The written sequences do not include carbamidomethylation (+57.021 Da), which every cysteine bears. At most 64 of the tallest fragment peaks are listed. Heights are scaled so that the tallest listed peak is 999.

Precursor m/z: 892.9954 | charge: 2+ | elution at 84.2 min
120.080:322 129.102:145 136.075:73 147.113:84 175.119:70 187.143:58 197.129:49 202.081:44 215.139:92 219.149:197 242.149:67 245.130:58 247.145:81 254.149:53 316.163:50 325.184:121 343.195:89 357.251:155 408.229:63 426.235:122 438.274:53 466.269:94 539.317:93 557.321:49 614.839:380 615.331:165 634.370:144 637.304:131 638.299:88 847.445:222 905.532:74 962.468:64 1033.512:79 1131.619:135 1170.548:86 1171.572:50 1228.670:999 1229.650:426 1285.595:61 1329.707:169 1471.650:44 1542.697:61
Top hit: AGLTLTPPEGTLPAPPPR 0.99
PTMs: none
Precursor error: -3.9 ppm
Intensity explained: 48%
Bond coverage: 9 of 17
Protein's organism: Rattus norvegicus
Neutral mass: 1783.976 Da
Residues whose order the peaks leave open: A1-L3, P8-E9, G10-L12, P13-A14
Explained peaks:
120.080 322 unknown
129.102 145 unknown
136.075 73 unknown
147.113 84 unknown
175.119 70 y1
187.143 58 internal-LT-28
197.129 49 internal-LT-18
202.081 44 unknown
215.139 92 internal-LT
219.149 197 unknown
242.149 67 b3
245.130 58 unknown
247.145 81 unknown
254.149 53 unknown
316.163 50 unknown
325.184 121 b4-18
343.195 89 b4
357.251 155 unknown
408.229 63 unknown
426.235 122 unknown
438.274 53 b5-18
466.269 94 y4
539.317 93 b6-18
557.321 49 b6
614.839 380 y12^2+
615.331 165 unknown
634.370 144 y6
637.304 131 unknown
638.299 88 unknown
847.445 222 unknown
905.532 74 y9
962.468 64 unknown
1033.512 79 unknown
1131.619 135 y11
1170.548 86 unknown
1171.572 50 unknown
1228.670 999 y12
1229.650 426 unknown
1285.595 61 unknown
1329.707 169 y13
1471.650 44 unknown
1542.697 61 unknown

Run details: Origin (species): Rattus norvegicus. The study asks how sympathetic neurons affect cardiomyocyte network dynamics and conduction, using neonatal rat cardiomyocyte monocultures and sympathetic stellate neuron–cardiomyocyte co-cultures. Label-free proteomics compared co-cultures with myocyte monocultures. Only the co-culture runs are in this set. The sample was digested using trypsin. Measurements were performed with Q Exactive as the instrument.